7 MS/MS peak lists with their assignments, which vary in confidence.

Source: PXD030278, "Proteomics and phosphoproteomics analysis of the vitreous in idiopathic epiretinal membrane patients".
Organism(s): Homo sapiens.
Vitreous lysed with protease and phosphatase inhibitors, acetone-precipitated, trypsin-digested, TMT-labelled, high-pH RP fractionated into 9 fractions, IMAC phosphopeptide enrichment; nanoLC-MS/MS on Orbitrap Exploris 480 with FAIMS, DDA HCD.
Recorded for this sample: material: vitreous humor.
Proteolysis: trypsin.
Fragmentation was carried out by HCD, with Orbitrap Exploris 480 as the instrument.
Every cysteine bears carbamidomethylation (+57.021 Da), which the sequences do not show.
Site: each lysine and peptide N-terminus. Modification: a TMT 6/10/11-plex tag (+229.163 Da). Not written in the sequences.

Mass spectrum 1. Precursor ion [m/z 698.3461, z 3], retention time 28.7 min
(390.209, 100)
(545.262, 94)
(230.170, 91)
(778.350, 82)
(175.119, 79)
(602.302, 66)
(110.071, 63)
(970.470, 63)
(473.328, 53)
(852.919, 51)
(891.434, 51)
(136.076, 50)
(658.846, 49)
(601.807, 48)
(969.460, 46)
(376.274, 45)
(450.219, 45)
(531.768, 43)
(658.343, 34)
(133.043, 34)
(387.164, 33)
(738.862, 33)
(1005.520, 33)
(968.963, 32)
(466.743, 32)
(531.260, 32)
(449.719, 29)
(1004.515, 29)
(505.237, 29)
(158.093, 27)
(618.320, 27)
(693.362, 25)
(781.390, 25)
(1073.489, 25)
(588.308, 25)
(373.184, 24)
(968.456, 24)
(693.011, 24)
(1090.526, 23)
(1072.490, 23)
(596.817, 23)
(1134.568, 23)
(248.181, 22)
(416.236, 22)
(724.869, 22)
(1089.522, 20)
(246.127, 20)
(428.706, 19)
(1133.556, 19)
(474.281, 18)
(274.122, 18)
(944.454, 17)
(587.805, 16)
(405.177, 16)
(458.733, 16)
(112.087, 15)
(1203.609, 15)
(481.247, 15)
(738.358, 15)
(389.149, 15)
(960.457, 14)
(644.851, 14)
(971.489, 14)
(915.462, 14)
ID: ADRD(-h2o)QYELLCLDNTR (80%)
Fragment assignments:
(390.209, 100) (y3)
(545.262, 94) (b7++)
(230.170, 91) (tag ion)
(778.350, 82) (y6)
(175.119, 79) (y1)
(602.302, 66) (?)
(110.071, 63) (?)
(970.470, 63) (?)
(473.328, 53) (?)
(852.919, 51) (?)
(891.434, 51) (y7)
(136.076, 50) (immonium Y)
(658.846, 49) (b9++ iso1)
(601.807, 48) (b8++)
(969.460, 46) (?)
(376.274, 45) (?)
(450.219, 45) (?)
(531.768, 43) (?)
(658.343, 34) (b9++)
(133.043, 34) (immonium C(cam))
(387.164, 33) (?)
(738.862, 33) (?)
(1005.520, 33) (y8 iso1)
(968.963, 32) (?)
(466.743, 32) (?)
(531.260, 32) (?)
(449.719, 29) (?)
(1004.515, 29) (y8)
(505.237, 29) (y4)
(158.093, 27) (y1-NH3)
(618.320, 27) (y5)
(693.362, 25) (?)
(781.390, 25) (?)
(1073.489, 25) (b7-NH3 iso1)
(588.308, 25) (?)
(373.184, 24) (y3-NH3)
(968.456, 24) (?)
(693.011, 24) (?)
(1090.526, 23) (b7 iso1)
(1072.490, 23) (b7-NH3)
(596.817, 23) (?)
(1134.568, 23) (y9 iso1)
(248.181, 22) (?)
(416.236, 22) (b2)
(724.869, 22) (?)
(1089.522, 20) (b7)
(246.127, 20) (?)
(428.706, 19) (?)
(1133.556, 19) (y9)
(474.281, 18) (?)
(274.122, 18) (?)
(944.454, 17) (?)
(587.805, 16) (?)
(405.177, 16) (?)
(458.733, 16) (?)
(112.087, 15) (immonium R-NH3)
(1203.609, 15) (?)
(481.247, 15) (?)
(738.358, 15) (b10++)
(389.149, 15) (internal-CLD)
(960.457, 14) (b6)
(644.851, 14) (?)
(971.489, 14) (?)
(915.462, 14) (?)

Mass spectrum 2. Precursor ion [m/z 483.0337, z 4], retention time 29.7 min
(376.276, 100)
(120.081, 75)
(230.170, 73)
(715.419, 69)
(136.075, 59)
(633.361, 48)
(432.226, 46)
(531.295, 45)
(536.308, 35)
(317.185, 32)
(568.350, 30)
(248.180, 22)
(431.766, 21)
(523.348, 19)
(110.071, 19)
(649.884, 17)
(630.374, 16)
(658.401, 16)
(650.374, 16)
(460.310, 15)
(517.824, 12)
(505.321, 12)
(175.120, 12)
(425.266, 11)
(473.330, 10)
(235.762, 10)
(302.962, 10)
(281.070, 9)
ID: SDVVYTDWKK at M+1 (99%)
Fragment assignments:
(376.276, 100) (y1)
(120.081, 75) (?)
(230.170, 73) (tag ion)
(715.419, 69) (?)
(136.075, 59) (immonium Y)
(633.361, 48) (?)
(432.226, 46) (b2)
(531.295, 45) (b3)
(536.308, 35) (?)
(317.185, 32) (?)
(568.350, 30) (y5++)
(248.180, 22) (?)
(431.766, 21) (?)
(523.348, 19) (?)
(110.071, 19) (?)
(649.884, 17) (y6++)
(630.374, 16) (b4)
(658.401, 16) (?)
(650.374, 16) (?)
(460.310, 15) (y3++)
(517.824, 12) (y4++)
(505.321, 12) (?)
(175.120, 12) (?)
(425.266, 11) (?)
(473.330, 10) (?)
(235.762, 10) (?)
(302.962, 10) (?)
(281.070, 9) (?)

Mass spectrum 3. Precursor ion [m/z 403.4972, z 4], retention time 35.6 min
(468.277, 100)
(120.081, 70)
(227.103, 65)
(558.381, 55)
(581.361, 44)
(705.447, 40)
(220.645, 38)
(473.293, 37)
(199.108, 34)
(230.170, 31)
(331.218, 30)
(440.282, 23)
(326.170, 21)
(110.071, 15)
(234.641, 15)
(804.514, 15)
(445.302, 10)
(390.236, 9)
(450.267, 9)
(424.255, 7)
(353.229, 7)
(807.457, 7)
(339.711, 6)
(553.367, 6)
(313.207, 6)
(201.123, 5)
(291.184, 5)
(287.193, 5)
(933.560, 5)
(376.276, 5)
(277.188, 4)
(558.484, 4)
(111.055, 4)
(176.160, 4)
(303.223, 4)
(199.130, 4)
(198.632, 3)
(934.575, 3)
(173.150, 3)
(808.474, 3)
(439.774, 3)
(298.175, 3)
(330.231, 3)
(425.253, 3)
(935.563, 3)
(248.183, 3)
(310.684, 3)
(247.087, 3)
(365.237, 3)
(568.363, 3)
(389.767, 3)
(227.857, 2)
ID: THLPEVFLS(-h2o)K (90%)
Fragment assignments:
(468.277, 100) (b2)
(120.081, 70) (immonium F)
(227.103, 65) (internal-PE)
(558.381, 55) (y3)
(581.361, 44) (b3)
(705.447, 40) (y4)
(220.645, 38) (?)
(473.293, 37) (?)
(199.108, 34) (internal-PE-CO)
(230.170, 31) (tag ion)
(331.218, 30) (b1)
(440.282, 23) (a2)
(326.170, 21) (internal-PEV)
(110.071, 15) (immonium H)
(234.641, 15) (b2++)
(804.514, 15) (y5)
(445.302, 10) (?)
(390.236, 9) (?)
(450.267, 9) (b2-H2O)
(424.255, 7) (?)
(353.229, 7) (y4++)
(807.457, 7) (b5)
(339.711, 6) (b4++)
(553.367, 6) (a3)
(313.207, 6) (?)
(201.123, 5) (?)
(291.184, 5) (b3++)
(287.193, 5) (?)
(933.560, 5) (y6)
(376.276, 5) (y1)
(277.188, 4) (?)
(558.484, 4) (?)
(111.055, 4) (?)
(176.160, 4) (?)
(303.223, 4) (a1)
(199.130, 4) (?)
(198.632, 3) (?)
(934.575, 3) (?)
(173.150, 3) (?)
(808.474, 3) (?)
(439.774, 3) (?)
(298.175, 3) (?)
(330.231, 3) (?)
(425.253, 3) (?)
(935.563, 3) (?)
(248.183, 3) (?)
(310.684, 3) (?)
(247.087, 3) (?)
(365.237, 3) (?)
(568.363, 3) (?)
(389.767, 3) (?)
(227.857, 2) (?)

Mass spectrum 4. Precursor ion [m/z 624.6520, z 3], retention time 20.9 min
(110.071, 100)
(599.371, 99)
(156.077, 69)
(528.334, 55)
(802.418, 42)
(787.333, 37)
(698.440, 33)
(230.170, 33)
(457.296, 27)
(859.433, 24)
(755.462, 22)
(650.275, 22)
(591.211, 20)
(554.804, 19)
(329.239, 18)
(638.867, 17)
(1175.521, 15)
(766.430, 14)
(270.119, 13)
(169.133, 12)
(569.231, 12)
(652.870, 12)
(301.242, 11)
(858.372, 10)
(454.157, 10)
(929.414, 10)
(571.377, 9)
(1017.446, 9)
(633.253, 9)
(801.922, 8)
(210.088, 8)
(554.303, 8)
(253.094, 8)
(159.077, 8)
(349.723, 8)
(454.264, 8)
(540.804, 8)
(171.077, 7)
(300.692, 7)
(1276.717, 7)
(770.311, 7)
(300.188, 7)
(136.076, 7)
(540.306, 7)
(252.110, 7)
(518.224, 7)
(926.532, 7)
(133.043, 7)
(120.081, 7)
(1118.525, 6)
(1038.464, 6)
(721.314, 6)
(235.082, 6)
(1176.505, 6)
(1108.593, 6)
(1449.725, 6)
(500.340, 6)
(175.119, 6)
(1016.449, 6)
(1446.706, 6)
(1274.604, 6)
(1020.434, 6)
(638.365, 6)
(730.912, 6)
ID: VQAAVGTSAAPVPSDNH with a sodium ion in place of a proton (+21.982 Da); the site is not settled (90%)
Fragment assignments:
(110.071, 100) (immonium H)
(599.371, 99) (b4)
(156.077, 69) (y1)
(528.334, 55) (b3)
(802.418, 42) (?)
(787.333, 37) (y7)
(698.440, 33) (b5)
(230.170, 33) (tag ion)
(457.296, 27) (b2)
(859.433, 24) (?)
(755.462, 22) (b6)
(650.275, 22) (?)
(591.211, 20) (y5)
(554.804, 19) (?)
(329.239, 18) (b1)
(638.867, 17) (?)
(1175.521, 15) (?)
(766.430, 14) (?)
(270.119, 13) (y2)
(169.133, 12) (?)
(569.231, 12) (?)
(652.870, 12) (?)
(301.242, 11) (a1)
(858.372, 10) (y8)
(454.157, 10) (?)
(929.414, 10) (y9)
(571.377, 9) (a4)
(1017.446, 9) (?)
(633.253, 9) (?)
(801.922, 8) (?)
(210.088, 8) (?)
(554.303, 8) (?)
(253.094, 8) (y2-NH3)
(159.077, 8) (internal-GT)
(349.723, 8) (?)
(454.264, 8) (?)
(540.804, 8) (?)
(171.077, 7) (?)
(300.692, 7) (?)
(1276.717, 7) (?)
(770.311, 7) (y7-NH3)
(300.188, 7) (?)
(136.076, 7) (?)
(540.306, 7) (?)
(252.110, 7) (y2-H2O)
(518.224, 7) (internal-PVPSD(na))
(926.532, 7) (?)
(133.043, 7) (?)
(120.081, 7) (?)
(1118.525, 6) (?)
(1038.464, 6) (?)
(721.314, 6) (?)
(235.082, 6) (?)
(1176.505, 6) (?)
(1108.593, 6) (?)
(1449.725, 6) (?)
(500.340, 6) (a3)
(175.119, 6) (?)
(1016.449, 6) (y10)
(1446.706, 6) (?)
(1274.604, 6) (?)
(1020.434, 6) (?)
(638.365, 6) (?)
(730.912, 6) (?)

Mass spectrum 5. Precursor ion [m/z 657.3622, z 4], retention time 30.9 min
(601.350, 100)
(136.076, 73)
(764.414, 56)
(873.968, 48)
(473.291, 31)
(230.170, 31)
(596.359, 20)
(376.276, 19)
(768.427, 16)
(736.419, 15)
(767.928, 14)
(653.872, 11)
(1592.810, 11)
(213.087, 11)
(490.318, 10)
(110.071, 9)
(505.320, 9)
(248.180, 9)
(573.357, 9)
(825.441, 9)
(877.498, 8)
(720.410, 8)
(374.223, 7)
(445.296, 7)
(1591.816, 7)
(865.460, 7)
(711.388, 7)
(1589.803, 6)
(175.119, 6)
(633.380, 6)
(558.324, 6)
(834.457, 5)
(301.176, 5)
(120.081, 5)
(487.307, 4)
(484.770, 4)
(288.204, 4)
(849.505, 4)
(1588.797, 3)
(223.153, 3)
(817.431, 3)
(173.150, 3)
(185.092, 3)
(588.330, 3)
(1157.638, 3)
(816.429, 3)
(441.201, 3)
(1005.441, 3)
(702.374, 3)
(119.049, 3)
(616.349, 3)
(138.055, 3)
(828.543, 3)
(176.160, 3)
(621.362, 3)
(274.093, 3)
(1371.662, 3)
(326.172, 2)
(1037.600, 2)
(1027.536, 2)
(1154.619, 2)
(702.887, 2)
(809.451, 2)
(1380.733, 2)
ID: GSVQYLPDLDDKNSQEK at M+3 (99%)
Fragment assignments:
(601.350, 100) (b4)
(136.076, 73) (immonium Y)
(764.414, 56) (b5)
(873.968, 48) (y11++)
(473.291, 31) (b3)
(230.170, 31) (tag ion)
(596.359, 20) (y6++)
(376.276, 19) (y1)
(768.427, 16) (y9++ iso1)
(736.419, 15) (a5)
(767.928, 14) (y9++)
(653.872, 11) (y7++)
(1592.810, 11) (?)
(213.087, 11) (internal-PD)
(490.318, 10) (?)
(110.071, 9) (?)
(505.320, 9) (y2)
(248.180, 9) (?)
(573.357, 9) (a4)
(825.441, 9) (y10++)
(877.498, 8) (b6)
(720.410, 8) (y4)
(374.223, 7) (b2)
(445.296, 7) (a3)
(1591.816, 7) (?)
(865.460, 7) (y11-NH3++)
(711.388, 7) (y8++)
(1589.803, 6) (?)
(175.119, 6) (?)
(633.380, 6) (y3)
(558.324, 6) (?)
(834.457, 5) (y5)
(301.176, 5) (?)
(120.081, 5) (?)
(487.307, 4) (y2-H2O)
(484.770, 4) (?)
(288.204, 4) (?)
(849.505, 4) (a6)
(1588.797, 3) (?)
(223.153, 3) (?)
(817.431, 3) (y5-NH3)
(173.150, 3) (?)
(185.092, 3) (internal-PD-CO)
(588.330, 3) (?)
(1157.638, 3) (?)
(816.429, 3) (?)
(441.201, 3) (internal-PDLD)
(1005.441, 3) (?)
(702.374, 3) (y8-H2O++)
(119.049, 3) (?)
(616.349, 3) (y3-NH3)
(138.055, 3) (?)
(828.543, 3) (?)
(176.160, 3) (?)
(621.362, 3) (?)
(274.093, 3) (?)
(1371.662, 3) (?)
(326.172, 2) (internal-LPD)
(1037.600, 2) (?)
(1027.536, 2) (?)
(1154.619, 2) (?)
(702.887, 2) (?)
(809.451, 2) (?)
(1380.733, 2) (?)

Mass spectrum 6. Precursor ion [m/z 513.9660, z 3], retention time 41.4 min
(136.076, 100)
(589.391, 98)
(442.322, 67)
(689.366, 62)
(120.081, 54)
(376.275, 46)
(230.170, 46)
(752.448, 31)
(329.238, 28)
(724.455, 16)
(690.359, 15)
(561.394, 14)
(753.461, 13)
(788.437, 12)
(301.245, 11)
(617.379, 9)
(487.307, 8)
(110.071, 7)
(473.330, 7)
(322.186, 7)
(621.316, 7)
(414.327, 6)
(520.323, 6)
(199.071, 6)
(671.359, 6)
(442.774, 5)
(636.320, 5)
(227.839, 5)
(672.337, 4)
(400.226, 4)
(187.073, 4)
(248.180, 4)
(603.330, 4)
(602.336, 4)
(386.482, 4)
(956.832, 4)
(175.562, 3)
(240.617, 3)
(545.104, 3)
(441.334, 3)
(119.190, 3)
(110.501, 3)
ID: VLFYVDSE(-h2o)K (50%); alternatively VLFYVD(-h2o)SEK (20%); alternatively VLFYVDS(-h2o)EK (20%)
Fragment assignments for the first candidate:
(136.076, 100) (immonium Y)
(589.391, 98) (b3)
(442.322, 67) (b2)
(689.366, 62) (y4)
(120.081, 54) (immonium F)
(376.275, 46) (y1)
(230.170, 46) (tag ion)
(752.448, 31) (b4)
(329.238, 28) (b1)
(724.455, 16) (a4)
(690.359, 15) (?)
(561.394, 14) (a3)
(753.461, 13) (?)
(788.437, 12) (y5)
(301.245, 11) (a1)
(617.379, 9) (?)
(487.307, 8) (y2)
(110.071, 7) (?)
(473.330, 7) (?)
(322.186, 7) (?)
(621.316, 7) (?)
(414.327, 6) (a2)
(520.323, 6) (?)
(199.071, 6) (internal-SE(-h2o))
(671.359, 6) (y4-H2O)
(442.774, 5) (?)
(636.320, 5) (?)
(227.839, 5) (?)
(672.337, 4) (y4-NH3)
(400.226, 4) (?)
(187.073, 4) (?)
(248.180, 4) (?)
(603.330, 4) (?)
(602.336, 4) (?)
(386.482, 4) (?)
(956.832, 4) (?)
(175.562, 3) (?)
(240.617, 3) (?)
(545.104, 3) (?)
(441.334, 3) (?)
(119.190, 3) (?)
(110.501, 3) (?)

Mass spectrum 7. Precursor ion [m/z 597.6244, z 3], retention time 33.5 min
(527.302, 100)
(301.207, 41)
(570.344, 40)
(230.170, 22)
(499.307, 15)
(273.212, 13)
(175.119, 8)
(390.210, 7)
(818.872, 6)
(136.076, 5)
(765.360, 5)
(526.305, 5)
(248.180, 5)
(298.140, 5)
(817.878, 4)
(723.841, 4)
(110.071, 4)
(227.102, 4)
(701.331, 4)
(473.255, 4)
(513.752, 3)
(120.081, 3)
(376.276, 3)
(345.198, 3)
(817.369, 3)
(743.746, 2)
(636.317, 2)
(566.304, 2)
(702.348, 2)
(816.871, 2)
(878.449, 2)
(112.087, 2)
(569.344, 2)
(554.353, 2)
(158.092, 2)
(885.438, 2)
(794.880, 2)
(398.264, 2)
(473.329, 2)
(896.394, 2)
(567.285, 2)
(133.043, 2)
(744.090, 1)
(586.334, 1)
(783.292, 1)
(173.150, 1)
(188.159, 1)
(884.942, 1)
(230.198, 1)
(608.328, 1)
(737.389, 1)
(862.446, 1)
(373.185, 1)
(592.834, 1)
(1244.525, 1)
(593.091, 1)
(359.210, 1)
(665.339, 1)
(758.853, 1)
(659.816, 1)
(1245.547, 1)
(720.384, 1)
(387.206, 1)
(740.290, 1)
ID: DQYELLCLDNTR and a sodium ion in place of a proton (+21.982 Da), position not fixed by the fragments (40%)
Fragment assignments:
(527.302, 100) (?)
(301.207, 41) (?)
(570.344, 40) (?)
(230.170, 22) (tag ion)
(499.307, 15) (?)
(273.212, 13) (?)
(175.119, 8) (y1)
(390.210, 7) (y3)
(818.872, 6) (?)
(136.076, 5) (immonium Y)
(765.360, 5) (b4)
(526.305, 5) (?)
(248.180, 5) (?)
(298.140, 5) (?)
(817.878, 4) (?)
(723.841, 4) (y11++)
(110.071, 4) (?)
(227.102, 4) (?)
(701.331, 4) (?)
(473.255, 4) (b2)
(513.752, 3) (y8++)
(120.081, 3) (?)
(376.276, 3) (?)
(345.198, 3) (b1)
(817.369, 3) (?)
(743.746, 2) (?)
(636.317, 2) (b3)
(566.304, 2) (?)
(702.348, 2) (?)
(816.871, 2) (?)
(878.449, 2) (b5)
(112.087, 2) (immonium R-NH3)
(569.344, 2) (?)
(554.353, 2) (?)
(158.092, 2) (y1-NH3)
(885.438, 2) (?)
(794.880, 2) (?)
(398.264, 2) (?)
(473.329, 2) (?)
(896.394, 2) (y7-NH3)
(567.285, 2) (?)
(133.043, 2) (immonium C(cam))
(744.090, 1) (?)
(586.334, 1) (?)
(783.292, 1) (?)
(173.150, 1) (?)
(188.159, 1) (?)
(884.942, 1) (?)
(230.198, 1) (?)
(608.328, 1) (a3)
(737.389, 1) (?)
(862.446, 1) (?)
(373.185, 1) (y3-NH3)
(592.834, 1) (?)
(1244.525, 1) (?)
(593.091, 1) (?)
(359.210, 1) (?)
(665.339, 1) (?)
(758.853, 1) (?)
(659.816, 1) (y10++)
(1245.547, 1) (?)
(720.384, 1) (?)
(387.206, 1) (?)
(740.290, 1) (?)